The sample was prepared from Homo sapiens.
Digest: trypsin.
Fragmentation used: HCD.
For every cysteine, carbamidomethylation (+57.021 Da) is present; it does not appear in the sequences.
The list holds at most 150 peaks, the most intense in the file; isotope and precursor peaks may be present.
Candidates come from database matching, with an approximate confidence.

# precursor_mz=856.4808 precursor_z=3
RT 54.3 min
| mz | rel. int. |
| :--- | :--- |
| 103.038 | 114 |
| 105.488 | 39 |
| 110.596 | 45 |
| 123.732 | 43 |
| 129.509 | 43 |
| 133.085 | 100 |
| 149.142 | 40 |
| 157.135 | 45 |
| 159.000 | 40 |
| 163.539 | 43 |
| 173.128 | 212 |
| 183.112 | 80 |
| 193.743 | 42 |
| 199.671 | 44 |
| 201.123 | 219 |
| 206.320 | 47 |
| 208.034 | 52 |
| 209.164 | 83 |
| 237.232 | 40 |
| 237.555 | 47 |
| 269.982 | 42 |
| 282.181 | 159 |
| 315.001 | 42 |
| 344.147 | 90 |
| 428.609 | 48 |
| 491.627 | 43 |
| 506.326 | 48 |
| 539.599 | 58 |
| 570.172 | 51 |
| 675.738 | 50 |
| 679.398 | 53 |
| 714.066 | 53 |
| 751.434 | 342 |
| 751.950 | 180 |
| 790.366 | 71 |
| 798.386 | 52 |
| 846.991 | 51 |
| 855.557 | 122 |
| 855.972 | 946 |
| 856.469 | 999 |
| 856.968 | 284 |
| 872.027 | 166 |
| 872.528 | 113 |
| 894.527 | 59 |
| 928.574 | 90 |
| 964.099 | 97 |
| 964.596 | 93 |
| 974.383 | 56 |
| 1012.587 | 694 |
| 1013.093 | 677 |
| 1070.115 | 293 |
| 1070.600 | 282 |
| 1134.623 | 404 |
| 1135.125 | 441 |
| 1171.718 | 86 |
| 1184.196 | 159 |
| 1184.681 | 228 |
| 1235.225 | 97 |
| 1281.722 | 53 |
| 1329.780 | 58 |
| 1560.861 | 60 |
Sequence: VTVEDPALQIPPFRITFPVRSGK
Confidence in the match: tentative, 60%
Neutral mass: 2566.421 Da
Labelled peaks:
mz,ion
173.128,a2
183.112,b2-18
201.123,b2
282.181,b3-18
344.147,VED internal
751.434,y13(2+)
1012.587,y18(2+)
1013.093,y18(2+) M+1
1070.115,y19(2+)
1134.623,y20(2+)
1135.125,y20(2+) M+1